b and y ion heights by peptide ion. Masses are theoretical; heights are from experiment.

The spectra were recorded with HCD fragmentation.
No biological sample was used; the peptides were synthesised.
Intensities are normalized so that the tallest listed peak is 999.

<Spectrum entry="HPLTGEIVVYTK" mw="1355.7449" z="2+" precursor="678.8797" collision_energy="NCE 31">
<MZ>147.113 235.119 248.160 348.203 374.703 411.224 424.237 449.251 473.771 510.292 609.361 610.350 635.315 722.445 748.399 847.467 851.487 908.509 946.536 1009.556 1109.599 1122.641 1210.647 1219.693</MZ>
<int>288 999 566 72 31 525 103 31 31 247 144 371 93 82 258 381 31 175 299 505 93 319 41 319</int>
<ann>"y1" "b2" "y2" "b3" "b7(2+)" "y3" "b8(2+)" "b4" "b9(2+)" "y4" "y5" "y11(2+)" "b6" "y6" "b7" "b8" "y7" "y8" "b9" "y9" "b10" "y10" "b11" "y11"</ann>
</Spectrum>

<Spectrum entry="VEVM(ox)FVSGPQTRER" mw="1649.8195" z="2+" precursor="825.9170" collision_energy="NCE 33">
<MZ>175.119 229.118 304.162 328.187 422.225 465.741 475.222 588.810 622.291 662.327 711.862 786.422 808.391 843.443 930.475 1029.544 1176.612</MZ>
<int>615 999 154 461 230 154 154 307 154 77 307 154 77 230 307 154 77</int>
<ann>"y1" "b2" "y2" "b3" "y7(2+)" "y8(2+)" "b4" "y10(2+)" "b5" "y11(2+)" "y12(2+)" "y6" "b7" "y7" "y8" "y9" "y10"</ann>
</Spectrum>

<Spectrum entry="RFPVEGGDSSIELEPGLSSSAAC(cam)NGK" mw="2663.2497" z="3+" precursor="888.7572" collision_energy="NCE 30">
<MZ>147.113 201.118 204.134 304.177 318.177 354.161 429.709 478.208 500.298 516.741 549.245 573.283 574.772 620.282 629.341 637.804 639.293 694.346 707.314 758.868 794.346 858.410 860.415 881.378 945.442 994.462 1032.474 1051.484 1132.521 1145.559 1148.536 1259.579 1274.601 1277.579 1387.685 1516.728 1519.706</MZ>
<int>30 20 30 70 110 20 30 160 80 30 150 30 609 140 140 160 30 100 170 70 210 150 30 410 70 100 270 130 40 190 999 60 320 90 80 260 60</int>
<ann>"y1" "b3(2+)" "y2" "b2" "y3" "y7(2+)" "b8(2+)" "y4" "b4" "b10(2+)" "y5" "b11(2+)" "y12(2+)" "y6" "b5" "b12(2+)" "y13(2+)" "b13(2+)" "y7" "b14(2+)" "y8" "b8" "y17(2+)" "y9" "b9" "y10" "b10" "y11" "y23(2+)" "b11" "y12" "b25(2+)" "b12" "y13" "b13" "b14" "y15"</ann>
</Spectrum>

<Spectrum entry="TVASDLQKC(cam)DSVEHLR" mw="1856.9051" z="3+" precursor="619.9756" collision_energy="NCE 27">
<MZ>175.119 201.123 272.160 359.193 370.706 425.262 554.305 572.282 636.312 653.373 692.854 740.405 750.367 793.883 829.402 855.432 878.936 1015.463 1143.557</MZ>
<int>20 220 30 10 10 20 40 20 20 10 40 30 60 180 999 20 30 30 20</int>
<ann>"y1" "b2" "b3" "b4" "y6(2+)" "y3" "y4" "y9(2+)" "y10(2+)" "y5" "y11(2+)" "y6" "y12(2+)" "y13(2+)" "y14(2+)" "y7" "y15(2+)" "y8" "y9"</ann>
</Spectrum>

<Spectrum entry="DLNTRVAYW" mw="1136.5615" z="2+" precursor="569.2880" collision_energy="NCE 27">
<MZ>205.097 229.118 343.161 350.193 368.160 385.711 439.198 467.243 538.266 600.310 694.367 699.378 770.416 795.415 909.458 933.479</MZ>
<int>679 160 40 30 330 40 20 30 30 90 60 100 599 150 569 999</int>
<ann>"y1" "b2" "b3" "b6(2+)" "y2" "b7(2+)" "y3" "b8(2+)" "y4" "b5" "y5" "b6" "b7" "y6" "y7" "b8"</ann>
</Spectrum>

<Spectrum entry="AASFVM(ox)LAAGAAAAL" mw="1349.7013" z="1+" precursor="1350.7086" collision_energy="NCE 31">
<MZ>377.182 476.250 544.309 623.286 736.370 807.407 878.444 935.466 1006.503 1077.540 1148.577</MZ>
<int>100 290 110 500 999 929 509 589 500 270 110</int>
<ann>"b4" "b5" "y7" "b6" "b7" "b8" "b9" "b10" "b11" "b12" "b13"</ann>
</Spectrum>

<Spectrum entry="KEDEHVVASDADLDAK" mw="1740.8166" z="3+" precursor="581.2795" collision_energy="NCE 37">
<MZ>147.113 218.150 258.145 320.140 333.177 369.674 373.172 374.180 419.209 446.261 454.727 498.243 502.214 555.757 561.288 591.275 632.325 639.273 648.789 738.342 747.352 834.384 837.410 905.421 908.447 1004.490 1103.558 1296.570</MZ>
<int>140 390 30 529 200 220 60 10 70 190 30 10 140 50 100 20 150 999 50 230 100 200 50 290 20 160 30 20</int>
<ann>"y1" "y2" "b2" "b5(2+)" "y3" "b6(2+)" "b3" "y7(2+)" "b7(2+)" "y4" "b8(2+)" "b9(2+)" "b4" "b10(2+)" "y5" "b11(2+)" "y6" "b5" "b12(2+)" "b6" "y7" "y8" "b7" "y9" "b8" "y10" "y11" "b12"</ann>
</Spectrum>

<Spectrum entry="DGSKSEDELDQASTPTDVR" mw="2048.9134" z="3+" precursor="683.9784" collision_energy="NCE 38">
<MZ>173.056 175.119 195.111 260.088 274.187 294.161 388.183 389.214 424.667 475.215 481.209 490.262 538.723 587.315 604.257 688.362 719.284 775.394 846.432 848.327 961.411 974.490 1076.438 1089.517</MZ>
<int>40 190 10 10 999 110 40 40 40 40 30 60 10 529 100 160 150 549 260 340 120 50 130 30</int>
<ann>"b2" "y1" "y3(2+)" "b3" "y2" "y5(2+)" "b4" "y3" "b8(2+)" "b5" "b9(2+)" "y4" "b10(2+)" "y5" "b6" "y6" "b7" "y7" "y8" "b8" "b9" "y9" "b10" "y10"</ann>
</Spectrum>

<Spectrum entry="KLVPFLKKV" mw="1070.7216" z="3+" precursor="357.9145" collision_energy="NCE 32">
<MZ>118.086 242.186 244.184 246.181 341.255 366.244 374.276 415.779 438.307 487.360 585.376 634.429 731.481</MZ>
<int>109 472 55 854 436 999 527 55 182 345 145 291 527</int>
<ann>"y1" "b2" "y4(2+)" "y2" "b3" "y6(2+)" "y3" "y7(2+)" "b4" "y4" "b5" "y5" "y6"</ann>
</Spectrum>

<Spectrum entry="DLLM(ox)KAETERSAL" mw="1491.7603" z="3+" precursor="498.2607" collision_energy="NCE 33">
<MZ>132.102 203.139 229.118 338.685 342.202 446.272 489.238 502.772 575.315 576.290 617.333 632.832 676.362 681.340 688.370 689.374 805.405 876.442 1004.537</MZ>
<int>430 100 649 40 100 140 40 639 210 799 30 999 509 30 30 50 420 529 360</int>
<ann>"y1" "y2" "b2" "y6(2+)" "b3" "y4" "b4" "y9(2+)" "y5" "y10(2+)" "b5" "y11(2+)" "y6" "b12(2+)" "b6" "y12(2+)" "y7" "y8" "y9"</ann>
</Spectrum>

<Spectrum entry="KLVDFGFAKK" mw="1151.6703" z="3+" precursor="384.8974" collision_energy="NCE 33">
<MZ>147.113 173.626 242.186 247.160 275.208 275.671 341.255 346.245 349.205 404.224 456.282 493.313 550.335 603.350 660.372 697.403 812.430 911.499</MZ>
<int>441 29 118 235 676 147 235 911 118 29 999 411 705 59 88 206 294 59</int>
<ann>"y1" "y3(2+)" "b2" "y4(2+)" "y2" "y5(2+)" "b3" "y3" "y6(2+)" "b7(2+)" "b4" "y4" "y5" "b5" "b6" "y6" "y7" "y8"</ann>
</Spectrum>

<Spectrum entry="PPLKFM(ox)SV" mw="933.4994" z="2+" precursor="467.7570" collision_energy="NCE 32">
<MZ>118.086 195.113 205.118 308.197 352.154 365.701 409.217 419.231 499.222 583.360 627.317 730.396 740.401 817.428 837.454</MZ>
<int>120 40 250 50 60 20 60 689 100 40 290 60 250 30 999</int>
<ann>"y1" "b2" "y2" "b3" "y3" "b6(2+)" "b7(2+)" "y7(2+)" "y4" "b5" "y5" "b6" "y6" "b7" "y7"</ann>
</Spectrum>